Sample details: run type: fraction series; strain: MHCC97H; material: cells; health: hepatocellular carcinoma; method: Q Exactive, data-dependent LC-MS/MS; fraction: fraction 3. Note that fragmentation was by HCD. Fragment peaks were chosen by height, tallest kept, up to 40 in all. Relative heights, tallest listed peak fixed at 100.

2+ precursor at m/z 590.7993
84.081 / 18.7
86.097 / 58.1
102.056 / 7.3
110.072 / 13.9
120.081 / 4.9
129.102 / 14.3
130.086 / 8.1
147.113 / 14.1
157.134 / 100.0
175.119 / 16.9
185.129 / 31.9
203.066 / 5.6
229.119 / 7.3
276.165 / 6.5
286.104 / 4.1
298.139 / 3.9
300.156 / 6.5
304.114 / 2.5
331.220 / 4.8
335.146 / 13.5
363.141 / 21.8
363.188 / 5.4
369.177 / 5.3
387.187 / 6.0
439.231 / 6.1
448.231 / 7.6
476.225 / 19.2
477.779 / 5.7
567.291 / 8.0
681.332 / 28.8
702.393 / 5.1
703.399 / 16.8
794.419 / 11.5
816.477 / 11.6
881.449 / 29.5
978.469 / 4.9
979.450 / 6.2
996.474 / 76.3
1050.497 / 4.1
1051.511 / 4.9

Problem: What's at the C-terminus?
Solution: Arginine (R).

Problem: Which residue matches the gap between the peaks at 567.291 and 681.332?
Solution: The difference is 114.041, which corresponds to asparagine (N), residue mass 114.043.

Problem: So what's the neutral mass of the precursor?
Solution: 1179.584 Da, i.e. (m/z − 1.00728) × 2.

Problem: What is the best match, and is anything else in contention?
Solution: AIDSLNQYTR (99%)

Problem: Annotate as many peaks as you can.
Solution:
175.119  y1 +R
276.165  y2 +T
439.231  y3 +Y
567.291  y4 +Q
681.332  y5 +N
794.419  y6 +L
881.449  y7 +S
996.474  y8 +D
185.129  b2 +AI
300.156  b3 +D
387.187  b4 +S
978.469  y8-18
979.450  y8-17
369.177  b4-18
157.134  a2
203.066  int(DS)
229.119  int(ID)
86.097  imm. L/I